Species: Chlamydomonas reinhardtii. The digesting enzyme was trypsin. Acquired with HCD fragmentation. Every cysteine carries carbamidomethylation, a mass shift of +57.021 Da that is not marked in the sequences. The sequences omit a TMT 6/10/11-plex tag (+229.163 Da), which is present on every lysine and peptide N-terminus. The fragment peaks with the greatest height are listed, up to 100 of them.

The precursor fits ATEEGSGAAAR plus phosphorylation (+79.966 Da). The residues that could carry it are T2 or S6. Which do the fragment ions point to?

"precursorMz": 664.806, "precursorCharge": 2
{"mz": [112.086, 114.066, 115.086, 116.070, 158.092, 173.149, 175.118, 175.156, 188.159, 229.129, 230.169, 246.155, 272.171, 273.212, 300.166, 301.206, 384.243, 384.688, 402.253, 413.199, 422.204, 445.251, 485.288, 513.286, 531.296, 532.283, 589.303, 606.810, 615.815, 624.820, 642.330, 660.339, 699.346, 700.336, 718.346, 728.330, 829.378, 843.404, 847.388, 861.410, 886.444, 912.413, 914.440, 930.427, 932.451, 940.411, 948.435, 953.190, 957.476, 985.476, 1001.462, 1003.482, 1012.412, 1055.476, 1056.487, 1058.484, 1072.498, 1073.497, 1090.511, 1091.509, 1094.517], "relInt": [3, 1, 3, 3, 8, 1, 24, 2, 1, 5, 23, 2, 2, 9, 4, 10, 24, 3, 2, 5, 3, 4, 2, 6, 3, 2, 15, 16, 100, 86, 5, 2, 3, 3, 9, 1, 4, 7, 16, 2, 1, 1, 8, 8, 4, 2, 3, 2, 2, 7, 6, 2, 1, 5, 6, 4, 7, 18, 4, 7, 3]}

Ion(s) y7 at 589.303, y8 at 718.346 and y9 at 847.388: match for T2, no match for S6. site: T2 | peptide: AT[Phospho]EEGSGAAAR.

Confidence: 99%
Ions assigned: y1 (175.118), y2 (246.155), y5 (445.251), y6 (532.283), y7 (589.303), y8 (718.346), y9 (847.388), b1 (301.206), b8 (1012.412), y1-NH3 (158.092), y2-NH3 (229.129), y3-NH3 (300.166), y8-H2O (700.336), y9-H2O (829.378), y10-H3PO4 (930.427), b2-H3PO4 (384.243), b3-H3PO4 (513.286), b4-H3PO4 (642.330), b5-H3PO4 (699.346), b7-H3PO4 (843.404), b8-H3PO4 (914.440), b9-H3PO4 (985.476), a1 (273.212), p-H3PO4++ (615.815), R-NH3 immonium (112.086), intact tag (230.169)